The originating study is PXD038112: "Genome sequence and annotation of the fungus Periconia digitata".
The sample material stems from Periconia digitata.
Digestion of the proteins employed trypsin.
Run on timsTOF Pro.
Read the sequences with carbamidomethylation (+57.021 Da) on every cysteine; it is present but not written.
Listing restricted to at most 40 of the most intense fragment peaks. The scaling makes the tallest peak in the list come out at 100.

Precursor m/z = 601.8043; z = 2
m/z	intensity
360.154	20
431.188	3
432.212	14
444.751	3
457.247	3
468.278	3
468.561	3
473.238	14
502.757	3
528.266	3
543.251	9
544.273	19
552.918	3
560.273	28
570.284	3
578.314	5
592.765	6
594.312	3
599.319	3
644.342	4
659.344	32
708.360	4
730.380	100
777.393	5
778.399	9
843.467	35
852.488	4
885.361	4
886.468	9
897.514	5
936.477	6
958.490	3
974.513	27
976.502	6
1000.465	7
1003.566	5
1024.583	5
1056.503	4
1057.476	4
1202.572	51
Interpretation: DLMLAVQGEAR
Estimated confidence: 0.99
Runners-up: -
Chemical formula: C50H87N15O17S | Calculated monoisotopic mass: 1201.6125 Da | Error: -15.3 ppm | Intensity explained: 63% | Bonds covered: 6 of 10 | Protein's organism: Periconia digitata | Order not shown by the fragments: D1-L2, G8-R11
Peak annotations: b3 = 360.154, y4 = 432.212, b4 = 473.238, y5-NH3 = 543.251, b5 = 544.273, y5 = 560.273, y6 = 659.344, y7 = 730.380, y8 = 843.467, y9 = 974.513